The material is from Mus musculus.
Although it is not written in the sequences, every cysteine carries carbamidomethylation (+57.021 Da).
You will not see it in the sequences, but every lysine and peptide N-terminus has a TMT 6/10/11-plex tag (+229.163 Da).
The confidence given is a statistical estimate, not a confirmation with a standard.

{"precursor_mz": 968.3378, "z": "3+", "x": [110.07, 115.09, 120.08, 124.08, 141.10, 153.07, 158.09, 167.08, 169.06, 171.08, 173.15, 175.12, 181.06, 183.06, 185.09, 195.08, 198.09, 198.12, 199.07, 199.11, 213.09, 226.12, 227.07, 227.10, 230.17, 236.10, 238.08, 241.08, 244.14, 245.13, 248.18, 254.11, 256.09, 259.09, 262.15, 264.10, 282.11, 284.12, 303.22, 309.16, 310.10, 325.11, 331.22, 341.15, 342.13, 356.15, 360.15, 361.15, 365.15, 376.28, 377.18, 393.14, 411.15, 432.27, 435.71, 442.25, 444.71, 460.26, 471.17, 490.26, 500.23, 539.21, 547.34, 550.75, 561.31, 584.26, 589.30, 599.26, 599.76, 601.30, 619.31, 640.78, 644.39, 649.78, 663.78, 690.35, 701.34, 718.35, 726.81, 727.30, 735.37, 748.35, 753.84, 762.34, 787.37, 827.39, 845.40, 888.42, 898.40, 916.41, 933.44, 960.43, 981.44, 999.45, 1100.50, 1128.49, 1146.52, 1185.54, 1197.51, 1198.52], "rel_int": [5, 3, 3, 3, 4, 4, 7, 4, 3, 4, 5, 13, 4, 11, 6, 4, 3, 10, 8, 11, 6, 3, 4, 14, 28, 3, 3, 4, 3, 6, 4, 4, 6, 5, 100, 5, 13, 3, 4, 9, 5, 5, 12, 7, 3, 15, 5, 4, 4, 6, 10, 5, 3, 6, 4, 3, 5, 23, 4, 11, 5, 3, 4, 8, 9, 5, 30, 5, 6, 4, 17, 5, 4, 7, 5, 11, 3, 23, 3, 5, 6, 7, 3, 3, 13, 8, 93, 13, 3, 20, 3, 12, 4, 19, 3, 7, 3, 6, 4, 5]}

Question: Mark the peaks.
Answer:
- 175.12: y1 +R
- 262.15: y2 +S
- 377.18: y3 +D
- 490.26: y4 +L
- 619.31: y5 +E
- 748.35: y6 +E
- 845.40: y7 +P
- 960.43: y8 +D
- 331.22: b1 +T
- 460.26: b2 +E
- 589.30: b3 +E
- 718.35: b4 +E
- 158.09: y1-17
- 244.14: y2-18
- 245.13: y2-17
- 360.15: y3-17
- 601.30: y5-18
- 827.39: y7-18
- 1185.54: y11-98
- 442.25: b2-18
- 787.37: b5-98
- 916.41: b6-98
- 303.22: a1
- 432.27: a2
- 561.31: a3
- 690.35: a4
- 185.09: internal DP-28
- 199.11: internal PE-28
- 213.09: internal DP
- 227.10: internal PE
- 241.08: internal EE-18
- 259.09: internal EE
- 342.13: internal DPE
- 356.15: internal PEE
- 471.17: internal DPEE
- 584.26: internal PEELD
- 230.17: intact tag

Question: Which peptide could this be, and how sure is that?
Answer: TEEES[Phospho]ET[Phospho]ES[Phospho]EGS[Phospho]VDPEELDSR
Conf.: very strong